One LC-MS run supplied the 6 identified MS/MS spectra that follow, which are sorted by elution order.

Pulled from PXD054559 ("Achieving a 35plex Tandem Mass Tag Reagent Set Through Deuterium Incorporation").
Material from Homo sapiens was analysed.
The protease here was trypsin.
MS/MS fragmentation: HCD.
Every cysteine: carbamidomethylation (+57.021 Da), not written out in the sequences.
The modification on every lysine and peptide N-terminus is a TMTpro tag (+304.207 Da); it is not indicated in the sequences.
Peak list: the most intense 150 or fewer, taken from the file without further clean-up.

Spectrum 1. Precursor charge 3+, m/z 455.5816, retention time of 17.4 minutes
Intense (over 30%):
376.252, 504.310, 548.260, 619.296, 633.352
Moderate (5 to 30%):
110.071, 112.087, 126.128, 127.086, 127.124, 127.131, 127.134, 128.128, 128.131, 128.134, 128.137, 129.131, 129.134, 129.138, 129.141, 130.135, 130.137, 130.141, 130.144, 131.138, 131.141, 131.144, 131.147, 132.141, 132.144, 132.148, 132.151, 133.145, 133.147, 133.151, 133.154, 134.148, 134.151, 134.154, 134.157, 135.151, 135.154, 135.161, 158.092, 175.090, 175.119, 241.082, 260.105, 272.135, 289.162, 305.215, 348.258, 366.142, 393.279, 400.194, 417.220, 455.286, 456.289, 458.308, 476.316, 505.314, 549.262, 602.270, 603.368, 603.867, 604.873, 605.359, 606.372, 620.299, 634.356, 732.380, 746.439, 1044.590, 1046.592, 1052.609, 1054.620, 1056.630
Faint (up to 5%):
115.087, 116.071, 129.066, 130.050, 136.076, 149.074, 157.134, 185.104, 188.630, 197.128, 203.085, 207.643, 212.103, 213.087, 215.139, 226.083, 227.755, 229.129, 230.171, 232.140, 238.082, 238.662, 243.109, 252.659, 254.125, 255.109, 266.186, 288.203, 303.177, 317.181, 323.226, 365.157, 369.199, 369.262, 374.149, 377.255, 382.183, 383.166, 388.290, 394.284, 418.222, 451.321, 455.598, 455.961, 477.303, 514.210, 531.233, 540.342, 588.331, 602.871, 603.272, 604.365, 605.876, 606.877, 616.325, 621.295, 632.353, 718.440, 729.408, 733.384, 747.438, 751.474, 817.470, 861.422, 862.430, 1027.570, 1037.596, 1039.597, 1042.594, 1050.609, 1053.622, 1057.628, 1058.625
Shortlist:
1. AQEIAMQNR 99%
Mods: only the fixed ones; Precursor mass error: +2.0 ppm; Cleavages seen: 8 of 8; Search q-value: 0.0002; Residues whose order the peaks leave open: none
Fragment annotation: y1 +R at 175.119; y2 +N at 289.162; y3 +Q at 417.220; y4 +M at 548.260; y5 +A at 619.296; y6 +I at 732.380; y7 +E at 861.422; b1 +A at 376.252; b2 +Q at 504.310; b3 +E at 633.352; b4 +I at 746.439; b5 +A at 817.470; y1-NH3 at 158.092; y2-NH3 at 272.135; y3-NH3 at 400.194; y4-NH3 at 531.233; y5-NH3 at 602.270; b3-NH3 at 616.325; b4-NH3 at 729.408; a1 at 348.258; a2 at 476.316; a3 at 605.359; a4 at 718.440; internal AM-CO at 175.090; internal AM at 203.085; internal QN at 243.109; internal MQ at 260.105; internal MQN at 374.149; imm R-NH3 at 112.087; cleaved tag at 305.215; reporter ion at 126.128; reporter ion at 127.124; reporter ion at 127.131; reporter ion at 127.134; reporter ion at 128.128; reporter ion at 128.131; reporter ion at 128.134; reporter ion at 128.137; reporter ion at 129.131; reporter ion at 129.134; reporter ion at 129.138; reporter ion at 129.141; reporter ion at 130.135; reporter ion at 130.137; reporter ion at 130.141; reporter ion at 130.144; reporter ion at 131.138; reporter ion at 131.141; reporter ion at 131.144; reporter ion at 131.147; reporter ion at 132.141; reporter ion at 132.144; reporter ion at 132.148; reporter ion at 132.151; reporter ion at 133.145; reporter ion at 133.147; reporter ion at 133.151; reporter ion at 133.154; reporter ion at 134.148; reporter ion at 134.151; reporter ion at 134.154; reporter ion at 134.157; reporter ion at 135.151; reporter ion at 135.154; reporter ion at 135.161; b1 iso1 at 377.255; y3 iso1 at 418.222; b2 iso1 at 505.314; y4 iso1 at 549.262; y5-NH3 iso1 at 603.272; y5 iso1 at 620.299; b3 iso1 at 634.356; y6 iso1 at 733.384; b4 iso1 at 747.438; y7 iso1 at 862.430

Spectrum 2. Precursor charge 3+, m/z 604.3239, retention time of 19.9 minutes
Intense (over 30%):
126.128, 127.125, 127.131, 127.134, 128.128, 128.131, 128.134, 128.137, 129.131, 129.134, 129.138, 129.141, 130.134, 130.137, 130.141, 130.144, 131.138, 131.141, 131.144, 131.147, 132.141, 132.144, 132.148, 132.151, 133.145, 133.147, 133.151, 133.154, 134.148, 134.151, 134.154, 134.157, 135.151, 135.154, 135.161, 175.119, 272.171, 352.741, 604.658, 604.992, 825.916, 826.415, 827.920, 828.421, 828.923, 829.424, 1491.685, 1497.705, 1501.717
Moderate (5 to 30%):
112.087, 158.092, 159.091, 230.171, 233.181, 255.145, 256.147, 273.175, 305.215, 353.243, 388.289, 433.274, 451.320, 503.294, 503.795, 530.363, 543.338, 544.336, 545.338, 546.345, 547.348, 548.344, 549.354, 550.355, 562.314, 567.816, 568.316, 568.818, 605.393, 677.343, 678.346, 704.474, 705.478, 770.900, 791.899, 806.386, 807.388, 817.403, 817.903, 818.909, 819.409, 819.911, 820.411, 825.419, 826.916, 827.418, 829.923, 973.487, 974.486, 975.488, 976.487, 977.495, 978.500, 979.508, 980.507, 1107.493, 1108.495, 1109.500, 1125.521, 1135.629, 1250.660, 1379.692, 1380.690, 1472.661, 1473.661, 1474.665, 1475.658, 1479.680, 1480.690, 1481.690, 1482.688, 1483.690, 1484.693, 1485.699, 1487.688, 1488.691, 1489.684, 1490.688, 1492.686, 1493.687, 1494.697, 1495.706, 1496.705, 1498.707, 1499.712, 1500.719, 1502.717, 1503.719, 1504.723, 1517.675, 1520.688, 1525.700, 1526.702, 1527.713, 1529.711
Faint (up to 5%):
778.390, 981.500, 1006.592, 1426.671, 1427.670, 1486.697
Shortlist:
1. QEDEWDKPR 99%
Mods: only the fixed ones; Precursor mass error: -0.4 ppm; Cleavages seen: 7 of 8; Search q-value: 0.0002; Residues whose order the peaks leave open: W5-D6
Fragment annotation: y1 +R at 175.119; y2 +P at 272.171; y3 +K at 704.474; y3^2+ at 352.741; y5^2+ +WD at 503.294; y6^2+ +E at 567.816; b1 +Q at 433.274; b2 +E at 562.314; b3 +D at 677.343; b4 +E at 806.386; b6 +WD at 1107.493; y1-NH3 at 158.092; y2-NH3 at 255.145; a4 at 778.390; imm R-NH3 at 112.087; imm W at 159.091; cleaved tag at 305.215; reporter ion at 126.128; reporter ion at 127.125; reporter ion at 127.131; reporter ion at 127.134; reporter ion at 128.128; reporter ion at 128.131; reporter ion at 128.134; reporter ion at 128.137; reporter ion at 129.131; reporter ion at 129.134; reporter ion at 129.138; reporter ion at 129.141; reporter ion at 130.134; reporter ion at 130.137; reporter ion at 130.141; reporter ion at 130.144; reporter ion at 131.138; reporter ion at 131.141; reporter ion at 131.144; reporter ion at 131.147; reporter ion at 132.141; reporter ion at 132.144; reporter ion at 132.148; reporter ion at 132.151; reporter ion at 133.145; reporter ion at 133.147; reporter ion at 133.151; reporter ion at 133.154; reporter ion at 134.148; reporter ion at 134.151; reporter ion at 134.154; reporter ion at 134.157; reporter ion at 135.151; reporter ion at 135.154; reporter ion at 135.161; y2-NH3 iso1 at 256.147; y2 iso1 at 273.175; y3^2+ iso1 at 353.243; b3 iso1 at 678.346; y3 iso1 at 705.478; b4 iso1 at 807.388

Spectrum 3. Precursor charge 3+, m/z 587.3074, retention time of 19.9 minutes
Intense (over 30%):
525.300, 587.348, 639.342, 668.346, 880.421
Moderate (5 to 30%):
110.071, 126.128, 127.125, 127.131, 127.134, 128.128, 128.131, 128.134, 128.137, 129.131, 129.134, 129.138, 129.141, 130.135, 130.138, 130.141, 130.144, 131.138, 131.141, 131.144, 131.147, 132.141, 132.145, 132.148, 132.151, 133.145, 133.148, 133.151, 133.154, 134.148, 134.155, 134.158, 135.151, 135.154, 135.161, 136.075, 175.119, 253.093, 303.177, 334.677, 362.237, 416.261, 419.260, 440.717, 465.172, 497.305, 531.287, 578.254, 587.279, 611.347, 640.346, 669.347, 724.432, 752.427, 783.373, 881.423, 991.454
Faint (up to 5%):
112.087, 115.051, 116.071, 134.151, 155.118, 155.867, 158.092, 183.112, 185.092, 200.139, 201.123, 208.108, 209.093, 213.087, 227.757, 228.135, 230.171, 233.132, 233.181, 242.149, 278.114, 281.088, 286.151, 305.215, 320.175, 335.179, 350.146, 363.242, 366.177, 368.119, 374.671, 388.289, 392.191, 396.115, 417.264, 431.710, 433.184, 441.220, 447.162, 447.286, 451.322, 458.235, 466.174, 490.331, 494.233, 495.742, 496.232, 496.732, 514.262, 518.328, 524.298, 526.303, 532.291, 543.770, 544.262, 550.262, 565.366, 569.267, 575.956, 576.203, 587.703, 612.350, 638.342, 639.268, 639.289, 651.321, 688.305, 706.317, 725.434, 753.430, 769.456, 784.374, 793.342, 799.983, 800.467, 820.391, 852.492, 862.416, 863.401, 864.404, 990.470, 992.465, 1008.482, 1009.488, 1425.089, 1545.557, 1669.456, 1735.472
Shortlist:
1. GYNLQPDHDIQR 99%
Mods: only the fixed ones; Precursor mass error: +1.7 ppm; Cleavages seen: 11 of 11; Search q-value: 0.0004; Residues whose order the peaks leave open: none
Fragment annotation: y1 +R at 175.119; y2 +Q at 303.177; y3 +I at 416.261; y4 +D at 531.287; y5 +H at 668.346; y5^2+ at 334.677; y6 +D at 783.373; y6^2+ at 392.191; y7 +P at 880.421; y7^2+ at 440.717; y8 +Q at 1008.482; b1 +G at 362.237; b2 +Y at 525.300; b3 +N at 639.342; b4 +L at 752.427; y1-NH3 at 158.092; y2-NH3 at 286.151; y4-NH3 at 514.262; y5-NH3 at 651.321; y7-H2O at 862.416; y7-NH3 at 863.401; y7-H2O^2+ at 431.710; y8-H2O at 990.470; y8-NH3 at 991.454; y8-H2O^2+ at 495.742; y8-NH3^2+ at 496.232; a2 at 497.305; a3 at 611.347; a4 at 724.432; internal PD-CO at 185.092; internal NL-CO at 200.139; internal PD at 213.087; internal NL at 228.135; internal LQ at 242.149; internal DH at 253.093; internal YN at 278.114; internal PDH at 350.146; internal HDI at 366.177; internal DHD at 368.119; internal PDHD at 465.172; internal HDIQ at 494.233; internal PDHDI at 578.254; internal PDHDIQ at 706.317; imm H at 110.071; imm R-NH3 at 112.087; imm Y at 136.075; cleaved tag at 305.215; reporter ion at 126.128; reporter ion at 127.125; reporter ion at 127.131; reporter ion at 127.134; reporter ion at 128.128; reporter ion at 128.131; reporter ion at 128.134; reporter ion at 128.137; reporter ion at 129.131; reporter ion at 129.134; reporter ion at 129.138; reporter ion at 129.141; reporter ion at 130.135; reporter ion at 130.138; reporter ion at 130.141; reporter ion at 130.144; reporter ion at 131.138; reporter ion at 131.141; reporter ion at 131.144; reporter ion at 131.147; reporter ion at 132.141; reporter ion at 132.145; reporter ion at 132.148; reporter ion at 132.151; reporter ion at 133.145; reporter ion at 133.148; reporter ion at 133.151; reporter ion at 133.154; reporter ion at 134.148; reporter ion at 134.151; reporter ion at 134.155; reporter ion at 134.158; reporter ion at 135.151; reporter ion at 135.154; reporter ion at 135.161; y5^2+ iso1 at 335.179; b1 iso1 at 363.242; y3 iso1 at 417.264; y7^2+ iso1 at 441.220; internal PDHD iso1 at 466.174; y8-NH3^2+ iso1 at 496.732; b2 iso1 at 526.303; y4 iso1 at 532.291; a3 iso1 at 612.350; b3 iso1 at 640.346; y5 iso1 at 669.347; a4 iso1 at 725.434; b4 iso1 at 753.430; y6 iso1 at 784.374; y7-NH3 iso1 at 864.404; y7 iso1 at 881.423; y8-NH3 iso1 at 992.465; y8 iso1 at 1009.488

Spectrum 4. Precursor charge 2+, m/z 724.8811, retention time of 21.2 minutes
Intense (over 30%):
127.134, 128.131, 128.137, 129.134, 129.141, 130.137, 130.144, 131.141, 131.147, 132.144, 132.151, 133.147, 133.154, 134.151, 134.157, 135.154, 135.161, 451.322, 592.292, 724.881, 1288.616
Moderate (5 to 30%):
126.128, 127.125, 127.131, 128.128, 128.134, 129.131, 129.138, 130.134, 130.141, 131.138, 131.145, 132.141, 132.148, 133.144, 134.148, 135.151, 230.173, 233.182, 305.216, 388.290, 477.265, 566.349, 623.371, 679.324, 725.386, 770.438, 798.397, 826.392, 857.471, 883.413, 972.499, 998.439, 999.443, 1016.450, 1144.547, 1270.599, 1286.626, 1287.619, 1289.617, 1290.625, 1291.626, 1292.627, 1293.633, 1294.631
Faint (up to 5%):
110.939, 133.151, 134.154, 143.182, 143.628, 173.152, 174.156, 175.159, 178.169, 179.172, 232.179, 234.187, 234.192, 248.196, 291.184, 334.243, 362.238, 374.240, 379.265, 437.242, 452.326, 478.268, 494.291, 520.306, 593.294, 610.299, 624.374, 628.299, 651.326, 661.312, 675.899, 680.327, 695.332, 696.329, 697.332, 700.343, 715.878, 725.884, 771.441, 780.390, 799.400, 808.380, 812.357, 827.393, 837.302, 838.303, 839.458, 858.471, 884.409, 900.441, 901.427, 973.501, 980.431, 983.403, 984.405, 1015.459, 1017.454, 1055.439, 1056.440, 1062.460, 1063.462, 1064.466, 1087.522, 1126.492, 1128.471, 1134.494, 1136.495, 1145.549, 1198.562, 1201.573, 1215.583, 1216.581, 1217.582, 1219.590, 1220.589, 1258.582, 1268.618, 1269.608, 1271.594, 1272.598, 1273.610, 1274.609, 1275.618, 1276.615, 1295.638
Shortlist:
1. GDDSFGDK 99%
Mods: only the fixed ones; Precursor mass error: +2.5 ppm; Cleavages seen: 7 of 7; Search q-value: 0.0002; Residues whose order the peaks leave open: none
Fragment annotation: y1 +K at 451.322; y2 +D at 566.349; y3 +G at 623.371; y4 +F at 770.438; y5 +S at 857.471; y6 +D at 972.499; y7 +D at 1087.522; b1 +G at 362.238; b2 +D at 477.265; b3 +D at 592.292; b4 +S at 679.324; b5 +F at 826.392; b6 +G at 883.413; b7 +D at 998.439; y5-H2O at 839.458; b4-H2O at 661.312; b5-H2O at 808.380; b7-H2O at 980.431; a1 at 334.243; a4 at 651.326; a5 at 798.397; p-H2O^2+ at 715.878; p^2+ at 724.881; cleaved tag at 305.216; reporter ion at 126.128; reporter ion at 127.125; reporter ion at 127.131; reporter ion at 127.134; reporter ion at 128.128; reporter ion at 128.131; reporter ion at 128.134; reporter ion at 128.137; reporter ion at 129.131; reporter ion at 129.134; reporter ion at 129.138; reporter ion at 129.141; reporter ion at 130.134; reporter ion at 130.137; reporter ion at 130.141; reporter ion at 130.144; reporter ion at 131.138; reporter ion at 131.141; reporter ion at 131.145; reporter ion at 131.147; reporter ion at 132.141; reporter ion at 132.144; reporter ion at 132.148; reporter ion at 132.151; reporter ion at 133.144; reporter ion at 133.147; reporter ion at 133.151; reporter ion at 133.154; reporter ion at 134.148; reporter ion at 134.151; reporter ion at 134.154; reporter ion at 134.157; reporter ion at 135.151; reporter ion at 135.154; reporter ion at 135.161; y1 iso1 at 452.326; b2 iso1 at 478.268; b3 iso1 at 593.294; y3 iso1 at 624.374; b4 iso1 at 680.327; p^2+ iso1 at 725.386; p^2+ iso2 at 725.884; y4 iso1 at 771.441; a5 iso1 at 799.400; b5 iso1 at 827.393; y5 iso1 at 858.471; b6 iso1 at 884.409; y6 iso1 at 973.501; b7 iso1 at 999.443

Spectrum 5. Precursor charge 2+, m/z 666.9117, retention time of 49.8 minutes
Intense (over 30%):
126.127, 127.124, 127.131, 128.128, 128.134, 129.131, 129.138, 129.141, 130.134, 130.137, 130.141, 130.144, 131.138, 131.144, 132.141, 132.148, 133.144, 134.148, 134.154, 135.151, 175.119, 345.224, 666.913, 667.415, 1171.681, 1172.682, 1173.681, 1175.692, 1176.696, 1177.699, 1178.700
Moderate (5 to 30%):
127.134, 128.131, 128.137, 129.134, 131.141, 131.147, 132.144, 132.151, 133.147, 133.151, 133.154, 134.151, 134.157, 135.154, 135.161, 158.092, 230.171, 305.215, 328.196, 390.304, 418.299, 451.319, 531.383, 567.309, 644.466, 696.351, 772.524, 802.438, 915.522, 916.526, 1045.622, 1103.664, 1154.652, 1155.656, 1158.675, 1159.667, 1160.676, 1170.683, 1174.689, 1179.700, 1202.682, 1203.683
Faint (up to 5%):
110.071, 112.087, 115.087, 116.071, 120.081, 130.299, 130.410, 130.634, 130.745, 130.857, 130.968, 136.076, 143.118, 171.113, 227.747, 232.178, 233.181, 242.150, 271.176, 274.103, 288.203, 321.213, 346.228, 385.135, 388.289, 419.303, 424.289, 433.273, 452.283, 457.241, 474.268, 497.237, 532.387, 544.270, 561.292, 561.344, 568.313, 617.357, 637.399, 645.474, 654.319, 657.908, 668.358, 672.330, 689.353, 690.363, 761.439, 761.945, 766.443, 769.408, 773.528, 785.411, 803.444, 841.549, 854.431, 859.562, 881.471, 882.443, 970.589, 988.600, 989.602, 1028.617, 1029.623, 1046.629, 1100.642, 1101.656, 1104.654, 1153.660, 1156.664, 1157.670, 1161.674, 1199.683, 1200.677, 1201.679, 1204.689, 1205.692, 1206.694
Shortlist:
1. IILQSEGLR 99%
Mods: only the fixed ones; Precursor mass error: -0.7 ppm; Cleavages seen: 8 of 8; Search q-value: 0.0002; Residues whose order the peaks leave open: none
Fragment annotation: y1 +R at 175.119; y2 +L at 288.203; y3 +G at 345.224; y4 +E at 474.268; y5 +S at 561.292; y6 +Q at 689.353; y7 +L at 802.438; y8 +I at 915.522; b1 +I at 418.299; b2 +I at 531.383; b3 +L at 644.466; b4 +Q at 772.524; b5 +S at 859.562; b6 +E at 988.600; b7 +G at 1045.622; y1-NH3 at 158.092; y2-NH3 at 271.176; y3-NH3 at 328.196; y4-NH3 at 457.241; y5-NH3 at 544.270; y6-NH3 at 672.330; y7-NH3 at 785.411; b5-H2O at 841.549; b6-H2O at 970.589; a1 at 390.304; p-H2O^2+ at 657.908; p^2+ at 666.913; internal SEG at 274.103; imm R-NH3 at 112.087; cleaved tag at 305.215; reporter ion at 126.127; reporter ion at 127.124; reporter ion at 127.131; reporter ion at 127.134; reporter ion at 128.128; reporter ion at 128.131; reporter ion at 128.134; reporter ion at 128.137; reporter ion at 129.131; reporter ion at 129.134; reporter ion at 129.138; reporter ion at 129.141; reporter ion at 130.134; reporter ion at 130.137; reporter ion at 130.141; reporter ion at 130.144; reporter ion at 131.138; reporter ion at 131.141; reporter ion at 131.144; reporter ion at 131.147; reporter ion at 132.141; reporter ion at 132.144; reporter ion at 132.148; reporter ion at 132.151; reporter ion at 133.144; reporter ion at 133.147; reporter ion at 133.151; reporter ion at 133.154; reporter ion at 134.148; reporter ion at 134.151; reporter ion at 134.154; reporter ion at 134.157; reporter ion at 135.151; reporter ion at 135.154; reporter ion at 135.161; y3 iso1 at 346.228; b1 iso1 at 419.303; b2 iso1 at 532.387; b3 iso1 at 645.474; p^2+ iso1 at 667.415; y6 iso1 at 690.363; b4 iso1 at 773.528; y7 iso1 at 803.444; y8 iso1 at 916.526; b6 iso1 at 989.602; b7 iso1 at 1046.629

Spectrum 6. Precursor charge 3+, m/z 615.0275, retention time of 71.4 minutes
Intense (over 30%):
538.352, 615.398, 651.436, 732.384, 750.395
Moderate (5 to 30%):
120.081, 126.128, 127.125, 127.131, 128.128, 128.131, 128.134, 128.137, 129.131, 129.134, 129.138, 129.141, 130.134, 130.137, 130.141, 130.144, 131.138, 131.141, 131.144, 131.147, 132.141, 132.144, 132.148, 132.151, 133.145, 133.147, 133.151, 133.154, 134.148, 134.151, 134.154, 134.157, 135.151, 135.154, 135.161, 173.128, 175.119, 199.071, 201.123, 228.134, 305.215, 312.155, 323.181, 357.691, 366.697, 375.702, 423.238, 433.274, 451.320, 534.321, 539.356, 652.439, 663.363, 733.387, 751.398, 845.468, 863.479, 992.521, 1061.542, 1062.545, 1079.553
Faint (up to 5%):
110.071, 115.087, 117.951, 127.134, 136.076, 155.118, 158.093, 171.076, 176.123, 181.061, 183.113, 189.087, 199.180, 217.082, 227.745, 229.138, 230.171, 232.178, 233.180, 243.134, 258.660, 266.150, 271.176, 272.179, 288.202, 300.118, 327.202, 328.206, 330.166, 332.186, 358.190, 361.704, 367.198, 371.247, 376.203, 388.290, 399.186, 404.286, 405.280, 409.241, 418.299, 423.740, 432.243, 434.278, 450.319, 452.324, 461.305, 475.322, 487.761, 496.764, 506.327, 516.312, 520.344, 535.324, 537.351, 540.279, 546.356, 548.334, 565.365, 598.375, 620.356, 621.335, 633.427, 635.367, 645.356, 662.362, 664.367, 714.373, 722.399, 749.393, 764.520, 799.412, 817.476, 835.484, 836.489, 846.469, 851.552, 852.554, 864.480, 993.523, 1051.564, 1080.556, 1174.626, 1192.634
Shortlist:
1. QTESLESLLSK 99%
Mods: only the fixed ones; Precursor mass error: +0.6 ppm; Cleavages seen: 10 of 10; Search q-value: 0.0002; Residues whose order the peaks leave open: none
Fragment annotation: y1 +K at 451.320; y2 +S at 538.352; y3 +L at 651.436; y4 +L at 764.520; y5 +S at 851.552; b1 +Q at 433.274; b2 +T at 534.321; b3 +E at 663.363; b4 +S at 750.395; b5 +L at 863.479; b6 +E at 992.521; b7 +S at 1079.553; b8 +L at 1192.634; y2-H2O at 520.344; y3-H2O at 633.427; b2-H2O at 516.312; b3-H2O at 645.356; b4-H2O at 732.384; b5-H2O at 845.468; b7-H2O at 1061.542; b8-H2O at 1174.626; a1 at 405.280; a2 at 506.327; a3 at 635.367; a4 at 722.399; a5 at 835.484; a7 at 1051.564; internal SL-CO at 173.128; internal SL-H2O at 183.113; internal ES-CO at 189.087; internal ES-H2O at 199.071; internal SL at 201.123; internal ES at 217.082; internal LE at 243.134; internal ESL-H2O at 312.155; internal ESL at 330.166; cleaved tag at 305.215; reporter ion at 126.128; reporter ion at 127.125; reporter ion at 127.131; reporter ion at 127.134; reporter ion at 128.128; reporter ion at 128.131; reporter ion at 128.134; reporter ion at 128.137; reporter ion at 129.131; reporter ion at 129.134; reporter ion at 129.138; reporter ion at 129.141; reporter ion at 130.134; reporter ion at 130.137; reporter ion at 130.141; reporter ion at 130.144; reporter ion at 131.138; reporter ion at 131.141; reporter ion at 131.144; reporter ion at 131.147; reporter ion at 132.141; reporter ion at 132.144; reporter ion at 132.148; reporter ion at 132.151; reporter ion at 133.145; reporter ion at 133.147; reporter ion at 133.151; reporter ion at 133.154; reporter ion at 134.148; reporter ion at 134.151; reporter ion at 134.154; reporter ion at 134.157; reporter ion at 135.151; reporter ion at 135.154; reporter ion at 135.161; b1 iso1 at 434.278; y1 iso1 at 452.324; b2 iso1 at 535.324; y2 iso1 at 539.356; y3 iso1 at 652.439; b3 iso1 at 664.367; b4-H2O iso1 at 733.387; b4 iso1 at 751.398; a5 iso1 at 836.489; b5-H2O iso1 at 846.469; y5 iso1 at 852.554; b5 iso1 at 864.480; b6 iso1 at 993.523; b7-H2O iso1 at 1062.545; b7 iso1 at 1080.556